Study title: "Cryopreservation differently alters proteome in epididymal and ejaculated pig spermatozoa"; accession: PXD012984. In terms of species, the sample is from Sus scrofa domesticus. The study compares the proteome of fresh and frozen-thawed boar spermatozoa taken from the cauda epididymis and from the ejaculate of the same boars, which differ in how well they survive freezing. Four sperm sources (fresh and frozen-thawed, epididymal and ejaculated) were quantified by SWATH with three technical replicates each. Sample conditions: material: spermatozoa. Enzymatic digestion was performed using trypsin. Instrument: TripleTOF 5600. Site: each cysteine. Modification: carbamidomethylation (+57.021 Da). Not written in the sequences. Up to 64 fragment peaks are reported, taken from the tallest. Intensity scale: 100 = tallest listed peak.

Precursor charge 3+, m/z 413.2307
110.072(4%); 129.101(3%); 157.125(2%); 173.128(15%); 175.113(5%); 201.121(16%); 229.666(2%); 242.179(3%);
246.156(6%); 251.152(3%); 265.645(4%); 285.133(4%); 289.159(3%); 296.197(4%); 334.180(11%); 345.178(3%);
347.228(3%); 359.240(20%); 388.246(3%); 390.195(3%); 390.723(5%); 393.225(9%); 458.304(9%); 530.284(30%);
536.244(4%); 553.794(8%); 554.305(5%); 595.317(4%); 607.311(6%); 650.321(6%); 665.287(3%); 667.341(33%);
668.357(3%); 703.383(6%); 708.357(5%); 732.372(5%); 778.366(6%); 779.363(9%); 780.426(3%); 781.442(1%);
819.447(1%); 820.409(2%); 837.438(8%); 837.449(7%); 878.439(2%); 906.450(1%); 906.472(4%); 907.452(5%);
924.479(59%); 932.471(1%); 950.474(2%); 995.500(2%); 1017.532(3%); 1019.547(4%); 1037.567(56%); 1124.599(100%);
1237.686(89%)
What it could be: {"ISLSGIHHFAR": "99%"}
Elemental formula: C56H88N18O14; Calculated monoisotopic mass: 1236.6727 Da; Precursor mass error: -2.0 ppm; Bond coverage: 9 of 10; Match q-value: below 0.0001
Peaks accounted for:
y2: 246.156
y3: 393.225
y4: 530.284
y4 2+: 265.645
y5: 667.341
y5 2+: 334.180
y6: 780.426
y6 2+: 390.723
y7: 837.449
y8: 924.479
y9: 1037.567
y10: 1124.599
b2: 201.121
y5-NH3: 650.321
y7-NH3: 820.409
y8-H2O: 906.472
y8-NH3: 907.452
y9-H2O: 1019.547
y10-H2O 2+: 553.794
b3-H2O: 296.197
a2: 173.128
precursor: 1237.686
internal-IH: 251.152
internal-HF: 285.133
internal-SLSG: 345.178
immonium H: 110.072